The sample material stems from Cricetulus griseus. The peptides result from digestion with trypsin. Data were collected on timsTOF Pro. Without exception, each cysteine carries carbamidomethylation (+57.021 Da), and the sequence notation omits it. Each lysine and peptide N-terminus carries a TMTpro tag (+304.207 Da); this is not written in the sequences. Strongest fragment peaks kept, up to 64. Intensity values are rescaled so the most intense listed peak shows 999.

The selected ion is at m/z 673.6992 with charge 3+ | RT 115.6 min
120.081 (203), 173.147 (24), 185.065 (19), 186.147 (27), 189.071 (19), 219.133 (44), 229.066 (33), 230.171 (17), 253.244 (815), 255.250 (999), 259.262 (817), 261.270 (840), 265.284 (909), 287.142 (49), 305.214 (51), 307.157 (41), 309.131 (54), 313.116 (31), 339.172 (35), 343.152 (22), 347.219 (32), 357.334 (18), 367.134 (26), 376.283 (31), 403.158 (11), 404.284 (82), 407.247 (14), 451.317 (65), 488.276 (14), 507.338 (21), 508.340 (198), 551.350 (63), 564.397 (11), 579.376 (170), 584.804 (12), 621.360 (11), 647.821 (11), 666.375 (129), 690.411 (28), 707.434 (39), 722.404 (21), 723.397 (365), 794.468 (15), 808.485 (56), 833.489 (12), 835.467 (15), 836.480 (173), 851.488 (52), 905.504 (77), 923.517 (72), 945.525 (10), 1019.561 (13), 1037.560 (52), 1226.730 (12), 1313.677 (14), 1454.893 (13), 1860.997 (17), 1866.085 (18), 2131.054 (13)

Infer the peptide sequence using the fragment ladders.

Precursor: m/z 673.6992; charge: 3+; neutral mass: 2018.076 Da.

y ladder (C-terminus first), start = water + proton (19.018):
y1 451.317: +432.299 = K(+304.21)
y2 508.340: +57.023 = G
y3 579.376: +71.036 = A
y4 707.434: +128.058 = Q
y5 794.468: +87.034 = S
y6 851.488: +57.020 = G
Spacing between the final y ion and MH+: 1167.60 = an unresolved gap

b ladder, read from the N-terminal end, beginning with a proton (1.007):
b1 404.284: +403.277 = V with the terminal +304.21
b2 551.350: +147.066 = F
b3 666.375: +115.025 = D
b4 723.397: +57.022 = G
b5 836.480: +113.083 = L/I
b6 923.517: +87.037 = S
b7 1037.560: +114.043 = N

Given the precursor mass, the b ion at 1037.560 and the y ion at 851.488 break bonds that are 131.04 apart: M

The sequence assigned to this spectrum is VFDGLSNMGSQAGK, and its computed mass is 2018.075 Da. The masses do not tell L from I, so that choice is not read from the ladders.

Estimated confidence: secure, 99%
Marked peaks:
451.317  y1
508.340  y2
579.376  y3
707.434  y4
794.468  y5
851.488  y6
404.284  b1
551.350  b2
666.375  b3
723.397  b4
836.480  b5
923.517  b6
1037.560  b7
690.411  y4-NH3
905.504  b6-H2O
376.283  a1
808.485  a5
120.081  imm F
305.214  whole tag